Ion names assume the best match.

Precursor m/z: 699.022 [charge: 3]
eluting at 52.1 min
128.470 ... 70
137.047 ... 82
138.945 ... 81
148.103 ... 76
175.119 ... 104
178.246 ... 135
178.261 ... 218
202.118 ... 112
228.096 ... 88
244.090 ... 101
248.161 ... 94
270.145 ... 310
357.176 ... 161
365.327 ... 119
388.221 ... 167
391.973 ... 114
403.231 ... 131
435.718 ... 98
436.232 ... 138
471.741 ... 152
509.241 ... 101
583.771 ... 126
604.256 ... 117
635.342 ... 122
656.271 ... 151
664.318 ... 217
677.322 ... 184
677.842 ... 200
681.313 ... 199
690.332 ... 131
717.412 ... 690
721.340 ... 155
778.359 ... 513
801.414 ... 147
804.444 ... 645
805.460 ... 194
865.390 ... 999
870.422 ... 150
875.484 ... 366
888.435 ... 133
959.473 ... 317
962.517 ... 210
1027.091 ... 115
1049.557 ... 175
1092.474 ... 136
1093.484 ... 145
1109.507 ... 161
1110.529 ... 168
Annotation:
248.161 → y2
717.412 → y7
804.444 → y8
875.484 → y9
962.517 → y10
1049.557 → y11
801.414 → b8
888.435 → b9
959.473 → b10
870.422 → b9-H2O
435.718 → b9-H2O²⁺
681.313 → b15-NH3²⁺
270.145 → int(PAT)
357.176 → int(SPAT)
Candidate peptides:
#1 KSNLSSPSSASSSASPATTVTK 0.90
Modifications: none | Elemental formula: C85H147N25O36 | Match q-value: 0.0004 | Measured neutral mass: 2094.044 Da | Order not shown by the fragments: K1-S8, P16-V20, T21-K22

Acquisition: Conditions of this sample: organism: Saccharomyces cerevisiae. Digestion enzyme: trypsin. Dissociation method: HCD.